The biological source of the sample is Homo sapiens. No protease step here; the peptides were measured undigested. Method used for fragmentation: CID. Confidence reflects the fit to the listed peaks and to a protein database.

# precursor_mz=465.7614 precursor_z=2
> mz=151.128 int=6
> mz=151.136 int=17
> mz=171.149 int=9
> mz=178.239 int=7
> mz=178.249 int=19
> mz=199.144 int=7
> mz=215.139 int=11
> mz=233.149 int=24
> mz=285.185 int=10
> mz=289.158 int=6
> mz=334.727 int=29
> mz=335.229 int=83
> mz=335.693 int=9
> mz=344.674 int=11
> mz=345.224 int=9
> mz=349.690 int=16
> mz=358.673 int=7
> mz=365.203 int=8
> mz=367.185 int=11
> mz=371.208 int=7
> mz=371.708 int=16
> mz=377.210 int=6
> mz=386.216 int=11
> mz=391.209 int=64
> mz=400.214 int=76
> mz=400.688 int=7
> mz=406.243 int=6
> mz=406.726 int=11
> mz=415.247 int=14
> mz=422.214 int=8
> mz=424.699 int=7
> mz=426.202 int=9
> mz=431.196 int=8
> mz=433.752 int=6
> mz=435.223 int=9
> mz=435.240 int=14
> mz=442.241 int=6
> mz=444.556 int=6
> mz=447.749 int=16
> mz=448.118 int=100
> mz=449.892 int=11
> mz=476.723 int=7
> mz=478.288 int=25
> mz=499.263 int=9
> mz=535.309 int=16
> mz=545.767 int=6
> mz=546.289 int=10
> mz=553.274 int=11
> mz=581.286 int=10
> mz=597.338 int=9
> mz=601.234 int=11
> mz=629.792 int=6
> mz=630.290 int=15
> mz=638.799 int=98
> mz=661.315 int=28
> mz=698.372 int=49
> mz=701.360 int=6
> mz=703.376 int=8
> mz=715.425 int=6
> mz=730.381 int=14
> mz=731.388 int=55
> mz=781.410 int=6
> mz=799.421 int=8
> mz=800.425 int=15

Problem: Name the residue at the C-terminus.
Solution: Leucine or isoleucine, L/I.

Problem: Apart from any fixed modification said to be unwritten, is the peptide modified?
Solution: No reportable modification.

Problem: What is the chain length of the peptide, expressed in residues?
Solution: Number of residues: 8.

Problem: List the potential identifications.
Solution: {"ARHLGYTL": "99%"}

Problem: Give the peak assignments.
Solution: 233.149: y2, 703.376: y6, 365.203: b3, 478.288: b4, 535.309: b5, 698.372: b6, 349.690: b6++, 799.421: b7, 400.214: b7++, 215.139: y2-H2O, 435.223: y4-H2O, 781.410: b7-H2O, 391.209: b7-H2O++

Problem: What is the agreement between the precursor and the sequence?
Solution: The mass error is -0.1 ppm, as the calculated m/z is 465.7614.

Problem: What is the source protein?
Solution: E3 ubiquitin-protein ligase HUWE1 (HUWE1, Q7Z6Z7), residues 3627 to 3634.

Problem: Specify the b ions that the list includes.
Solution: b3, b4, b5, b6 and b7.

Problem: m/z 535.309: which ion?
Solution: Ion b5 is the peak at m/z 535.309: the first 5 residues (ARHLG), charge 1+.